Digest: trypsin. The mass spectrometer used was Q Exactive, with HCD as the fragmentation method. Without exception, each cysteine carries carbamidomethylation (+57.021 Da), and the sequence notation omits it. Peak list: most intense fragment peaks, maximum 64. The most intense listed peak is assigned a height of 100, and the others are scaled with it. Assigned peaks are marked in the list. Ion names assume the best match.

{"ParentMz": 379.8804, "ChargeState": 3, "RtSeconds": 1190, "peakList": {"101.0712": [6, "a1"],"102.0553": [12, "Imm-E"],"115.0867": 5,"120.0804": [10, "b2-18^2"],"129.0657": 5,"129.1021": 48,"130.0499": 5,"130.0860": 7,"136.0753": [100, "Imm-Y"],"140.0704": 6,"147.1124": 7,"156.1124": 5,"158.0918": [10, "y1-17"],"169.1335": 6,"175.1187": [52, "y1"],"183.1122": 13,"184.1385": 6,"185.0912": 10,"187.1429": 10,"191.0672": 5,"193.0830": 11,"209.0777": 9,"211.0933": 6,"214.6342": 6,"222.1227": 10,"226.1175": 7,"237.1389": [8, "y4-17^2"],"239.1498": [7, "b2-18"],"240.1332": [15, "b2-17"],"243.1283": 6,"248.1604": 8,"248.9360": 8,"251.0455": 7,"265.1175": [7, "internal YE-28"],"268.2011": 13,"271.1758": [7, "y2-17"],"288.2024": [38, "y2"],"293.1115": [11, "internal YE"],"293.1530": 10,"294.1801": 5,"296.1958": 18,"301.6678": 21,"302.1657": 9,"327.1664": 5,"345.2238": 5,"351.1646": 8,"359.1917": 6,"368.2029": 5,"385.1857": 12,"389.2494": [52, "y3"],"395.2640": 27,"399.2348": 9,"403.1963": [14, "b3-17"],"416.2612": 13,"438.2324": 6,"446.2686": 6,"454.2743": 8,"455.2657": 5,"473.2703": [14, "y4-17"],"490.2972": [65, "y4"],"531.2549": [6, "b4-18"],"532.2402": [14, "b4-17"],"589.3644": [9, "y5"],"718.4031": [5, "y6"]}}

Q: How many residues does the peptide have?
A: 9 amino acid residues.

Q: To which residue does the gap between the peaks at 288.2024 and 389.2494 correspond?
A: Gap 101.0470: threonine (T), residue mass 101.0477.

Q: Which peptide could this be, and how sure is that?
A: QKYEVTTLR (99%)